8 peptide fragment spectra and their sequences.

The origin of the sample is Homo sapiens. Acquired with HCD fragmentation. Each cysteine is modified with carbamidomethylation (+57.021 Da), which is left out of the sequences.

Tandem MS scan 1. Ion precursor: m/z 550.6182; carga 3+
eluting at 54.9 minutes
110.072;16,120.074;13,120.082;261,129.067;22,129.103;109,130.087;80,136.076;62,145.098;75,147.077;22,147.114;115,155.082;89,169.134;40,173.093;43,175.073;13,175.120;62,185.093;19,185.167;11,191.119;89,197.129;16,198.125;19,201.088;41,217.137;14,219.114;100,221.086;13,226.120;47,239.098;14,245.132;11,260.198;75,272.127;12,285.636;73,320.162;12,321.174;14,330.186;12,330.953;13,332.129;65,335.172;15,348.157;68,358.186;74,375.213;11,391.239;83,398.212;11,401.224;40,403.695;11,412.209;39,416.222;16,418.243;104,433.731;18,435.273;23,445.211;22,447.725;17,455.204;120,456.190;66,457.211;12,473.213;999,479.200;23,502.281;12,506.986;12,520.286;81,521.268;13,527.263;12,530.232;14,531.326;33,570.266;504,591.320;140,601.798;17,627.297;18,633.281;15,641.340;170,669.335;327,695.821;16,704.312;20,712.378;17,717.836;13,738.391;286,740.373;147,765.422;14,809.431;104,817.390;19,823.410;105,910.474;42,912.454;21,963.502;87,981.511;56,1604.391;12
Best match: RSNDPVATAFAEMLK [very high]
Calculated mass: 1648.8243 Da
Explained intensity: 85%
Organism: Homo sapiens
Measured neutral mass: 1648.833 Da
Order not fixed by the main ion series: R1-N3
Matched peaks: 147.114 [y1]; 260.198 [y2]; 391.239 [y3]; 520.286 [y4]; 591.320 [y5]; 738.391 [y6]; 809.431 [y7]; 910.474 [y8]; 981.511 [y9]; 358.186 [b3]; 473.213 [b4]; 570.266 [b5]; 285.636 [b5++]; 669.335 [b6]; 335.172 [b6++]; 740.373 [b7]; 912.454 [b9]; 129.103 [y1-H2O]; 130.087 [y1-NH3]; 963.502 [y9-H2O]; 455.204 [b4-H2O]; 456.190 [b4-NH3]; 823.410 [b8-H2O]; 412.209 [b8-H2O++]; 447.725 [b9-H2O++]; 641.340 [a6]; 712.378 [a7]; 145.098 [AT-CO internal]; 155.082 [AT-H2O internal]; 169.134 [PV-CO internal]; 173.093 [AT internal]; 191.119 [AF-CO internal]; 197.129 [PV internal]; 201.088 [AE internal]; 217.137 [ML-CO internal]; 219.114 [AF internal]; 245.132 [ML internal]; 320.162 [TAF internal]; 332.129 [AEM internal]; 348.157 [FAE internal]; 445.211 [AEML internal]; 479.200 [FAEM internal]; 120.082 [immonium F]

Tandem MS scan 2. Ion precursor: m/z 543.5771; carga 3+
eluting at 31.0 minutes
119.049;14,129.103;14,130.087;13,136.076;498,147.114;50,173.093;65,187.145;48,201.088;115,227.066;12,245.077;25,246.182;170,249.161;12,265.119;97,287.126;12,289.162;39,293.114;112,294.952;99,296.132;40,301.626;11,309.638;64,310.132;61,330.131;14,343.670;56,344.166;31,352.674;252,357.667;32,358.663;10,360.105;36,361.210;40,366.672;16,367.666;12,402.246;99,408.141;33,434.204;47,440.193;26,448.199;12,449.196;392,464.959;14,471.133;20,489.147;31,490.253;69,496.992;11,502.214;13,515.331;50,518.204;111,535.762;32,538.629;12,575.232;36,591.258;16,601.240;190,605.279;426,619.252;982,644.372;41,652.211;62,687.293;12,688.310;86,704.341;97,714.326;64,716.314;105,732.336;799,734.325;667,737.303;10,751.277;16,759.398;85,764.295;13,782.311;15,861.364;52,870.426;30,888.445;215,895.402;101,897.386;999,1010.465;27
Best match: MRDDTIYEDEDVK [very high]
Calculated mass: 1627.7036 Da
Explained intensity: 77%
Organism: Homo sapiens
Measured neutral mass: 1627.709 Da
Order not fixed by the main ion series: M1-D4
Matched peaks: 147.114 [y1]; 246.182 [y2]; 361.210 [y3]; 490.253 [y4]; 605.279 [y5]; 734.325 [y6]; 367.666 [y6++]; 897.386 [y7]; 449.196 [y7++]; 1010.465 [y8]; 518.204 [b4]; 619.252 [b5]; 310.132 [b5++]; 732.336 [b6]; 366.672 [b6++]; 895.402 [b7]; 448.199 [b7++]; 129.103 [y1-H2O]; 130.087 [y1-NH3]; 716.314 [y6-H2O]; 358.663 [y6-H2O++]; 440.193 [y7-H2O++]; 601.240 [b5-H2O]; 714.326 [b6-H2O]; 357.667 [b6-H2O++]; 591.258 [a5]; 704.341 [a6]; 227.066 [ED-H2O internal]; 245.077 [ED internal]; 265.119 [YE-CO internal]; 293.114 [YE internal]; 360.105 [DED internal]; 408.141 [YED internal]; 489.147 [EDED internal]; 136.076 [immonium Y]

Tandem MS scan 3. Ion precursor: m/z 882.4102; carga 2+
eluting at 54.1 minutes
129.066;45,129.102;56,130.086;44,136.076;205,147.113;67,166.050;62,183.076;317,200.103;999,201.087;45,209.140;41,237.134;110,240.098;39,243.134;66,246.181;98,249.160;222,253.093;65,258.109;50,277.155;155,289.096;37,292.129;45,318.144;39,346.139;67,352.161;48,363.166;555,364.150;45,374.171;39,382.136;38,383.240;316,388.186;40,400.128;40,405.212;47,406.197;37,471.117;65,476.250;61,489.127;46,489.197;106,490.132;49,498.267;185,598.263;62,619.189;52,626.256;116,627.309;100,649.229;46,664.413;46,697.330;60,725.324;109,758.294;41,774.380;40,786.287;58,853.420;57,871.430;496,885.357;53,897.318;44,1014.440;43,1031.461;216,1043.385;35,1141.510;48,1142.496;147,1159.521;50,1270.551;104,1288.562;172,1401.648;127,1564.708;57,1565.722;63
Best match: AQYLQ(+0.98)QCPFEDHVK [very high]
Calculated mass: 1762.7985 Da
Explained intensity: 86%
Organism: Homo sapiens
Measured neutral mass: 1762.806 Da
Order not fixed by the main ion series: A1-Q2
Matched peaks: 147.113 [y1]; 246.181 [y2]; 383.240 [y3]; 498.267 [y4]; 627.309 [y5]; 774.380 [y6]; 871.430 [y7]; 1031.461 [y8]; 1159.521 [y9]; 1288.562 [y10]; 1401.648 [y11]; 1564.708 [y12]; 200.103 [b2]; 363.166 [b3]; 476.250 [b4]; 129.102 [y1-H2O]; 130.086 [y1-NH3]; 853.420 [y7-H2O]; 1014.440 [y8-NH3]; 1141.510 [y9-H2O]; 1142.496 [y9-NH3]; 1270.551 [y10-H2O]; 183.076 [b2-NH3]; 346.139 [b3-NH3]; 209.140 [HV-CO internal]; 237.134 [HV internal]; 243.134 [LQ(+0.98) internal]; 249.160 [YL-CO internal]; 253.093 [DH internal]; 258.109 [Q(+0.98)Q internal]; 277.155 [YL internal]; 289.096 [QC internal]; 292.129 [QY internal]; 352.161 [DHV internal]; 374.171 [PFE internal]; 382.136 [EDH internal]; 405.212 [QYL internal]; 406.197 [YLQ(+0.98) internal]; 489.197 [PFED internal]; 626.256 [PFEDH internal]; 725.324 [PFEDHV internal]; 136.076 [immonium Y]; 1565.722 [y12 iso1]

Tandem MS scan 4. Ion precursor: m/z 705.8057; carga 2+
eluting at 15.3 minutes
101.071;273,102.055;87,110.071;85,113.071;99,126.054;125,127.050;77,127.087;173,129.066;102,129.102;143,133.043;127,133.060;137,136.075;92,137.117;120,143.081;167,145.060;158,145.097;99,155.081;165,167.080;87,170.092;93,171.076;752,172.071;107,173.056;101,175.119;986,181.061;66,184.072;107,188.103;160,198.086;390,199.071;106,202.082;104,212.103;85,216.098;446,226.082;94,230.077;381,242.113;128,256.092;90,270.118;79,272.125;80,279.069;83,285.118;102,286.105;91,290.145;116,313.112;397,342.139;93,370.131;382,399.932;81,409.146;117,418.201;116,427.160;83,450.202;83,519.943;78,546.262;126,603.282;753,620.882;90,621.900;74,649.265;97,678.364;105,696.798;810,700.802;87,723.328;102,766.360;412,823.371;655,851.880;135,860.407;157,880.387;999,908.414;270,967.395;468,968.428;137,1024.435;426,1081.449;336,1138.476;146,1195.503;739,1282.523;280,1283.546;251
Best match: QSGGGGSGGYGQQDR [very high]
Calculated mass: 1409.5920 Da
Explained intensity: 61%
Organism: Homo sapiens
Measured neutral mass: 1409.597 Da
Order not fixed by the main ion series: G6-S7
Matched peaks: 175.119 [y1]; 290.145 [y2]; 418.201 [y3]; 546.262 [y4]; 603.282 [y5]; 766.360 [y6]; 823.371 [y7]; 880.387 [y8]; 1024.435 [y10]; 1081.449 [y11]; 1138.476 [y12]; 1195.503 [y13]; 1282.523 [y14]; 216.098 [b2]; 198.086 [b2-H2O]; 199.071 [b2-NH3]; 256.092 [b3-NH3]; 313.112 [b4-NH3]; 370.131 [b5-NH3]; 427.160 [b6-NH3]; 101.071 [a1]; 188.103 [a2]; 696.798 [precursor-H2O++]; 127.050 [SG-H2O internal]; 145.060 [SG internal]; 172.071 [GGG internal]; 184.072 [SGG-H2O internal]; 202.082 [SGG internal]; 136.075 [immonium Y]

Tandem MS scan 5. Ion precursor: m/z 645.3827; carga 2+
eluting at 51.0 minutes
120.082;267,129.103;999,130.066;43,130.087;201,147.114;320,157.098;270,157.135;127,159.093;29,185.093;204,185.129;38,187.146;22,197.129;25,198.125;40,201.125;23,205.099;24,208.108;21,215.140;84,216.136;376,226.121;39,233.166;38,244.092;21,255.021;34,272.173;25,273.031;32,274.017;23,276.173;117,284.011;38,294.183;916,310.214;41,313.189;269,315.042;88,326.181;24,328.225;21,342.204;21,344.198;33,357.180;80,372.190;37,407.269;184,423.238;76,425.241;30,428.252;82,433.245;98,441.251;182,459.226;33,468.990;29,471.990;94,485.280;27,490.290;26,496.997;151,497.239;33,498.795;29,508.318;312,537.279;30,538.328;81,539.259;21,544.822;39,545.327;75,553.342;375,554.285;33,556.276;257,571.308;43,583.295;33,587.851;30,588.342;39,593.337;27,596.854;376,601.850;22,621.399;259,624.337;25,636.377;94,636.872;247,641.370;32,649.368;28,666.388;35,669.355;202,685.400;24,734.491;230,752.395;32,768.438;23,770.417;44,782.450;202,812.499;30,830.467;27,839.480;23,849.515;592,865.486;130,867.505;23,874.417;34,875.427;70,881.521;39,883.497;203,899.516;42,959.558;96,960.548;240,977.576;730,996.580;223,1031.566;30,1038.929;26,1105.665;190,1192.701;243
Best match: PSKQDILTIFK [very high]
Calculated mass: 1288.7391 Da
Explained intensity: 84%
Organism: Homo sapiens
Measured neutral mass: 1288.751 Da
Order not fixed by the main ion series: none
Matched peaks: 147.114 [y1]; 294.183 [y2]; 407.269 [y3]; 508.318 [y4]; 621.399 [y5]; 734.491 [y6]; 849.515 [y7]; 977.576 [y8]; 1105.665 [y9]; 553.342 [y9++]; 1192.701 [y10]; 596.854 [y10++]; 185.093 [b2]; 313.189 [b3]; 441.251 [b4]; 556.276 [b5]; 669.355 [b6]; 782.450 [b7]; 883.497 [b8]; 996.580 [b9]; 498.795 [b9++]; 129.103 [y1-H2O]; 130.087 [y1-NH3]; 276.173 [y2-H2O]; 959.558 [y8-H2O]; 960.548 [y8-NH3]; 544.822 [y9-NH3++]; 587.851 [y10-H2O++]; 588.342 [y10-NH3++]; 423.238 [b4-H2O]; 326.181 [b6-H2O++]; 865.486 [b8-H2O]; 433.245 [b8-H2O++]; 157.098 [a2]; 641.370 [a6]; 636.377 [precursor-H2O++]; 636.872 [precursor-NH3++]; 187.146 [LT-CO internal]; 197.129 [LT-H2O internal]; 198.125 [SK-H2O internal]; 215.140 [LT internal]; 216.136 [SK internal]; 310.214 [ILT-H2O internal]; 328.225 [ILT internal]; 342.204 [DIL internal]; 344.198 [SKQ internal]; 357.180 [QDI internal]; 372.190 [KQD internal]; 459.226 [SKQD internal]; 120.082 [immonium F]

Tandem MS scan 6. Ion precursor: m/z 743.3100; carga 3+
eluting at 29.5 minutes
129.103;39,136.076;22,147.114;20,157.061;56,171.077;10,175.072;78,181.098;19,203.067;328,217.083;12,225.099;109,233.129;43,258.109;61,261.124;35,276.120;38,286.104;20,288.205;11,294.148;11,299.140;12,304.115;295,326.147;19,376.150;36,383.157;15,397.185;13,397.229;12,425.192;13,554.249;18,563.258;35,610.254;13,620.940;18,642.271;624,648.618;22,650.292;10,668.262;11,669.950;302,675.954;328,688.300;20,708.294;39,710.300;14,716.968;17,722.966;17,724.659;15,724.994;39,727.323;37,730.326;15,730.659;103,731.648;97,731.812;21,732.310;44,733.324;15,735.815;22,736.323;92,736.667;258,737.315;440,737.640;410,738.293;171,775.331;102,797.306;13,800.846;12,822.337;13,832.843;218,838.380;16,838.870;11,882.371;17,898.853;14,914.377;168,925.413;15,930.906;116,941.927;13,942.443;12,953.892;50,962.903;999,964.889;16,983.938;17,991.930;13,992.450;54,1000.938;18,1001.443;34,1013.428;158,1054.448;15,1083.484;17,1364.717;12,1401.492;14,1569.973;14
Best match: SDTPYDSSASYEKENEMM(+15.99)K [high]; alternatively SDTPYDSSASYEKENEM(+15.99)MK [very low]
Calculated mass: 2226.8933 Da
Explained intensity: 63%
Organism: Homo sapiens
Measured neutral mass: 2226.908 Da
Order not fixed by the main ion series: S1-D2, A9-Y11, K13-E16
Matched peaks under the best match: 147.114 [y1]; 294.148 [y2]; 425.192 [y3]; 925.413 [y7]; 1054.448 [y8]; 688.300 [y11++]; 731.812 [y12++]; 775.331 [y13++]; 832.843 [y14++]; 914.377 [y15++]; 962.903 [y16++]; 642.271 [y16+++]; 1013.428 [y17++]; 675.954 [y17+++]; 203.067 [b2]; 304.115 [b3]; 129.103 [y1-H2O]; 733.324 [y6-CH4SO]; 800.846 [y14-CH4SO++]; 930.906 [y16-CH4SO++]; 953.892 [y16-H2O++]; 286.104 [b3-H2O]; 383.157 [b4-H2O]; 175.072 [a2]; 276.120 [a3]; 737.640 [precursor-NH3+++]; 217.083 [DT internal]; 233.129 [PY-CO internal]; 261.124 [PY internal]; 376.150 [PYD internal]; 136.076 [immonium Y]

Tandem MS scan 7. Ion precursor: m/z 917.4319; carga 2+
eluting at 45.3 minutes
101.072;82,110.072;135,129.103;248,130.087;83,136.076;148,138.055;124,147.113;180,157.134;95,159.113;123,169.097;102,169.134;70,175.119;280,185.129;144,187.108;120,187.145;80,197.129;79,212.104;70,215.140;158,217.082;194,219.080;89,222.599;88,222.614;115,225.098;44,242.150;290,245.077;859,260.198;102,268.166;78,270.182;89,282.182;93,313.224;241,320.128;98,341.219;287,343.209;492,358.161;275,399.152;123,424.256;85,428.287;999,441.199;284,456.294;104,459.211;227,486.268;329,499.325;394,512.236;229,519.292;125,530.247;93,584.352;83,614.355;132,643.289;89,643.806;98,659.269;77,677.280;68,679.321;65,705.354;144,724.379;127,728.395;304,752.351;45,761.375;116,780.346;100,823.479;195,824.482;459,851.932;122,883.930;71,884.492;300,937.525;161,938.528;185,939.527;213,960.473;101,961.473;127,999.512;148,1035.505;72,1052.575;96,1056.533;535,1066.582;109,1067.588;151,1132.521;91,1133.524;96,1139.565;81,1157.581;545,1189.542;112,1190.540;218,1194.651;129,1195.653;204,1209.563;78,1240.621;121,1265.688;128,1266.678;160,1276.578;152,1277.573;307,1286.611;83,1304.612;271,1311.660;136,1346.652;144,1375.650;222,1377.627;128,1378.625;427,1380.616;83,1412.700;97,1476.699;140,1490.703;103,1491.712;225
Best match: DEITAM(+15.99)TGDGVNDAPALK [very high]
Calculated mass: 1832.8462 Da
Explained intensity: 45%
Measured neutral mass: 1832.849 Da
Order not fixed by the main ion series: D1-E2, G10-V11, P15-A16
Matched peaks: 147.113 [y1]; 260.198 [y2]; 428.287 [y4]; 499.325 [y5]; 614.355 [y6]; 728.395 [y7]; 884.492 [y9]; 999.512 [y10]; 1056.533 [y11]; 1157.581 [y12]; 1304.612 [y13]; 1375.650 [y14]; 1476.699 [y15]; 245.077 [b2]; 358.161 [b3]; 459.211 [b4]; 530.247 [b5]; 677.280 [b6]; 129.103 [y1-H2O]; 130.087 [y1-NH3]; 313.224 [y3-H2O]; 1139.565 [y12-H2O]; 1240.621 [y13-CH4SO]; 1286.611 [y13-H2O]; 643.806 [y13-H2O++]; 1311.660 [y14-CH4SO]; 679.321 [y14-H2O++]; 1412.700 [y15-CH4SO]; 441.199 [b4-H2O]; 512.236 [b5-H2O]; 659.269 [b6-H2O]; 217.082 [a2]; 282.182 [PAL internal]; 320.128 [TAM(+15.99) internal]

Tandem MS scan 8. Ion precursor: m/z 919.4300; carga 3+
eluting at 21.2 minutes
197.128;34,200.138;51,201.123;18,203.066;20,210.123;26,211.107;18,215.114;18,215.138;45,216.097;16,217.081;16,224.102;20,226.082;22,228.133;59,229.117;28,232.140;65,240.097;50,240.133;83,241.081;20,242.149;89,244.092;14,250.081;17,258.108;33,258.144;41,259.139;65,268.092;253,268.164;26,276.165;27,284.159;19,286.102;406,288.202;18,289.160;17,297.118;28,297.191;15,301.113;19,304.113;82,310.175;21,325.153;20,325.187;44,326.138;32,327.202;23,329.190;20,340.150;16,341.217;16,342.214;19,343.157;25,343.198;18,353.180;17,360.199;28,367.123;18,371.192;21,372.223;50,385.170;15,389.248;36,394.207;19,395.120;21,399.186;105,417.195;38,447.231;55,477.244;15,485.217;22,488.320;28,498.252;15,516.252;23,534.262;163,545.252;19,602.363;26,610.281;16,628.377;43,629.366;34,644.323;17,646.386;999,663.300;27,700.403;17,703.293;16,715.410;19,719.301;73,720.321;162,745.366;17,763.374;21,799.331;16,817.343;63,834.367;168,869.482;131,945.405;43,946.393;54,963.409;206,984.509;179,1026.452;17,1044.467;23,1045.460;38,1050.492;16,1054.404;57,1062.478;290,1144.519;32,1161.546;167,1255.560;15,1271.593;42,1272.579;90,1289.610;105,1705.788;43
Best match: QDRCPHTRDSTIQVVENGESSQGR [very high]
Calculated mass: 2755.2692 Da
Explained intensity: 44%
Organism: Homo sapiens
Measured neutral mass: 2755.268 Da
Order not fixed by the main ion series: Q1-D2, R3-P5, H6-R8, D9-I12, G23-R24
Matched peaks: 232.140 [y2]; 360.199 [y3]; 447.231 [y4]; 534.262 [y5]; 663.300 [y6]; 720.321 [y7]; 834.367 [y8]; 963.409 [y9]; 1062.478 [y10]; 1161.546 [y11]; 1289.610 [y12]; 1705.788 [y16]; 1050.492 [y19++]; 244.092 [b2]; 215.114 [y2-NH3]; 516.252 [y5-H2O]; 703.293 [y7-NH3]; 817.343 [y8-NH3]; 945.405 [y9-H2O]; 946.393 [y9-NH3]; 1044.467 [y10-H2O]; 1045.460 [y10-NH3]; 1144.519 [y11-NH3]; 1271.593 [y12-H2O]; 1272.579 [y12-NH3]; 226.082 [b2-H2O]; 216.097 [a2]; 286.102 [DST-H2O internal]; 301.113 [ENG internal]; 304.113 [DST internal]; 325.187 [TIQ-H2O internal]; 327.202 [QVV internal]; 341.217 [IQV internal]; 343.157 [VEN internal]; 343.198 [TIQ internal]; 417.195 [DSTI internal]